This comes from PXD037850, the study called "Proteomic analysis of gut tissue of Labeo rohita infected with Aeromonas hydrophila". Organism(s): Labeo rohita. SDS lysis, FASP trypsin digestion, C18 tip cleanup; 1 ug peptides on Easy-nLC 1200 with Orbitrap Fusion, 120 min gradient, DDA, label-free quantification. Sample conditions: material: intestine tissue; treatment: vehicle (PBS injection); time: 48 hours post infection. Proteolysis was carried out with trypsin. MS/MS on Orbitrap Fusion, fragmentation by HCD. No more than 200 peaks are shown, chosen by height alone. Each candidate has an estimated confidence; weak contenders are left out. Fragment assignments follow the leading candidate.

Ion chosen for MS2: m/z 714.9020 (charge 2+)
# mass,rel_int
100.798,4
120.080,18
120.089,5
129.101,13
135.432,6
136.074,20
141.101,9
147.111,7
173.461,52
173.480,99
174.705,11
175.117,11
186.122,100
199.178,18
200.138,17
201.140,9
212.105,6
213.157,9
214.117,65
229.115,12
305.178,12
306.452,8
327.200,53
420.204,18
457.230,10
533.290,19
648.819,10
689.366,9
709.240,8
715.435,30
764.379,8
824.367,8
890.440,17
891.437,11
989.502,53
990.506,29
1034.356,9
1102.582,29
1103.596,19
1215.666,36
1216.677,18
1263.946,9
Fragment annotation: 147.11 -> y1 +K, 305.18 -> y3 +TG, 533.29 -> y5 +VE, 890.44 -> y8 +EDI, 989.50 -> y9 +V, 1102.58 -> y10 +I, 1215.67 -> y11 +L, 214.12 -> b2 +NV, 327.20 -> b3 +L, 129.10 -> y1-H2O, 186.12 -> a2, 213.16 -> internal VL, 229.12 -> internal VE, 891.44 -> y8 M+1, 990.51 -> y9 M+1, 1216.68 -> y11 M+1
ID: NVLIVEDIVETGK
Reliability: confident
Formula: C63H109N15O22
Theoretical neutral mass: 1427.7872 Da
Bond coverage: 7 of 12
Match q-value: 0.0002
Observed mass: 1427.789 Da